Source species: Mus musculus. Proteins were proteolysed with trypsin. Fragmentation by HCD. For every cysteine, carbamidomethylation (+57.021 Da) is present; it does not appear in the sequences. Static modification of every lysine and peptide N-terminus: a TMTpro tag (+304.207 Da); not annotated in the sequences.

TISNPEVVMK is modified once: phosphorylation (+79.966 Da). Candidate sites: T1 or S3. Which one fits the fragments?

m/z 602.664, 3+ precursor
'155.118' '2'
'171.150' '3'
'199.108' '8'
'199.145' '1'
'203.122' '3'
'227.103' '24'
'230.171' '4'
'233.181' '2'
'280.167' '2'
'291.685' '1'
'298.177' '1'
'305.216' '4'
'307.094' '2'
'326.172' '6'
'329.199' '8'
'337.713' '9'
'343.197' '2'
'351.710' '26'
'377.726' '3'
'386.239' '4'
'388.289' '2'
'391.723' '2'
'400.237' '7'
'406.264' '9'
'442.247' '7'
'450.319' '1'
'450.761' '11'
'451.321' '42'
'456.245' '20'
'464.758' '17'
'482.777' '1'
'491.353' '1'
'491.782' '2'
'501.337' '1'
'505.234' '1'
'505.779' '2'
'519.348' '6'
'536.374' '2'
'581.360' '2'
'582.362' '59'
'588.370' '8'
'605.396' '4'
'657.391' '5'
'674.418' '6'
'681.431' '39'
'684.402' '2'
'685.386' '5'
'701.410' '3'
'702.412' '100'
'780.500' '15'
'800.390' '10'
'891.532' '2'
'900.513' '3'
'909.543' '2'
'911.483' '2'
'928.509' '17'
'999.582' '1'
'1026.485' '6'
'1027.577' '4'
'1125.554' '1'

Evidence: b1 at 406.264 and b2 at 519.348. Fits S3. Does not fit T1. The peptide is TIS[Phospho]NPEVVMK; the site is S3.

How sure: very strong
Labelled peaks: 171.150 (VV-CO internal), 199.108 (PE-CO internal), 199.145 (VV internal), 227.103 (PE internal), 291.685 (y2++), 305.216 (cleaved tag), 326.172 (PEV internal), 406.264 (b1), 451.321 (y1), 491.353 (a2), 501.337 (b2-H2O), 519.348 (b2), 582.362 (y2), 588.370 (b3-H3PO4), 681.431 (y3), 702.412 (b4-H3PO4), 780.500 (y4), 800.390 (b4), 891.532 (y5-H2O), 909.543 (y5), 928.509 (b6-H3PO4), 1026.485 (b6), 1027.577 (b7-H3PO4), 1125.554 (b7)